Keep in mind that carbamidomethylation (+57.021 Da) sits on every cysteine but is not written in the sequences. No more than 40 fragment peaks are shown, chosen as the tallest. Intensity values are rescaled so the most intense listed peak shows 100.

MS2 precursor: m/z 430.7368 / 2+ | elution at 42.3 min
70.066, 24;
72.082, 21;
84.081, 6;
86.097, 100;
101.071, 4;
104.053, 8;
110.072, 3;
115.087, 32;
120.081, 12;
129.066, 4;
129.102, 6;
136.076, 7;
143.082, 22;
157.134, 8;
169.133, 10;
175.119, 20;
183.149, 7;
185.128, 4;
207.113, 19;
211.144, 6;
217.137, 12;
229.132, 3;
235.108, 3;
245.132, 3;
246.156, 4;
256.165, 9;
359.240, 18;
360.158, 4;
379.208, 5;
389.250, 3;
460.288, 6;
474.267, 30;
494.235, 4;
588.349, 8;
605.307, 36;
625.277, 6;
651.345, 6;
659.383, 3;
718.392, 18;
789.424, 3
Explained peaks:
y1 +R: 175.119
y2 +A: 246.156
y3 +I: 359.240
y4 +D: 474.267
y5 +M: 605.307
y6 +L: 718.392
y7 +A: 789.424
b2 +AA: 143.082
b3 +L: 256.165
y2-NH3: 229.132
a2: 115.087
internal AL-CO: 157.134
internal AL: 185.128
internal LM-CO: 217.137
internal LM: 245.132
internal LMD: 360.158
immonium L/I: 86.097
immonium M: 104.053
Match: AALMDIAR (0.99)
Modifications: none
Formula: C36H65N11O11S
Share of listed intensity explained: 66%
Backbone bonds with an ion: 7 of 7
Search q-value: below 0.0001
Species: Myxococcus xanthus
Measured neutral mass: 859.459 Da

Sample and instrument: The sample originates from Myxococcus xanthus DK 1622. Experimental condition: strain: DK1622 derivative. The peptides come from proteins digested with trypsin. Instrument for these spectra: Q Exactive.